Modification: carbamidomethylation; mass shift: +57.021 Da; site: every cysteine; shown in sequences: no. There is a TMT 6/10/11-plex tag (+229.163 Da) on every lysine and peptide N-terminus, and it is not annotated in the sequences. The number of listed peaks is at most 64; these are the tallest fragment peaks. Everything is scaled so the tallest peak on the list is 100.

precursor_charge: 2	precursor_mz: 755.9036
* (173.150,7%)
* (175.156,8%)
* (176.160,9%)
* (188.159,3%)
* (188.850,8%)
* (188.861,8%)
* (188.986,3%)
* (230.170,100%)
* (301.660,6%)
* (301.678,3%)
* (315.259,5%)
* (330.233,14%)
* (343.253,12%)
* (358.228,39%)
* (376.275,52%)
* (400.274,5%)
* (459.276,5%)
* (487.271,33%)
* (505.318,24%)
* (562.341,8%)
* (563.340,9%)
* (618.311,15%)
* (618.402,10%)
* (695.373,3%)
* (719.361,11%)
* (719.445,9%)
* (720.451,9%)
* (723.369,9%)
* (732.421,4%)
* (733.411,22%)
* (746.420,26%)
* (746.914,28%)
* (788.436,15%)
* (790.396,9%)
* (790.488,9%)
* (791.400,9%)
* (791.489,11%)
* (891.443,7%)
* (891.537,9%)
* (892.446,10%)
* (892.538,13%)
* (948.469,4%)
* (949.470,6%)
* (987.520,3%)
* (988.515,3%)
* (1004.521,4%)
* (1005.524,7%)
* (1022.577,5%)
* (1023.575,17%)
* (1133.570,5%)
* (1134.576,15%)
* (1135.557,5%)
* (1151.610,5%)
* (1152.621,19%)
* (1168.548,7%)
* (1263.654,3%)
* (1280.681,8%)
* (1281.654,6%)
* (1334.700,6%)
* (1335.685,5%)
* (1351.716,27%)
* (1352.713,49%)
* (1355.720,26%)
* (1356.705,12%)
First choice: LGYCPEGEK
Probability: 0.99
Alternative assignments: none
Modifications: only the fixed ones
Mass error: +1.5 ppm
Bond coverage: 7 of 8
Source protein: Flavin-dependent thymidylate synthase (thyX, A0A6P1ZKV8)
Organism: Oceanidesulfovibrio marinus
Precursor neutral mass: 1509.793 Da
Order not fixed by the main ion series: P5-E6
Marked peaks:
whole tag 230.17
a1 315.26
b1 343.25
y1 376.28
b2 400.27
y2 505.32
y3 562.34
b3 563.34
a4 695.37
b4 723.37
y5 788.44
y6 948.47
b6 949.47
y8 1168.55
Apparently also in the isolation window: QEMTATIEK, 2+, precursor 754.92. Ions: b2 487.27, b3 618.31, y3 618.40, b4 719.36, y4 719.45, b5 790.40, y5 790.49, b6 891.44, y6 891.54, y7 1022.58, b8 1133.57, y8 1151.61

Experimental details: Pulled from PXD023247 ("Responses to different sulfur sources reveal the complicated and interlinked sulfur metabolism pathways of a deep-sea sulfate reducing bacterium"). The biological material was derived from Oceanidesulfovibrio marinus. Recorded for this sample: run type: fraction series; strain: CS1; material: cells. Enzymatic digestion was performed using trypsin. Acquired on Q Exactive Plus with HCD.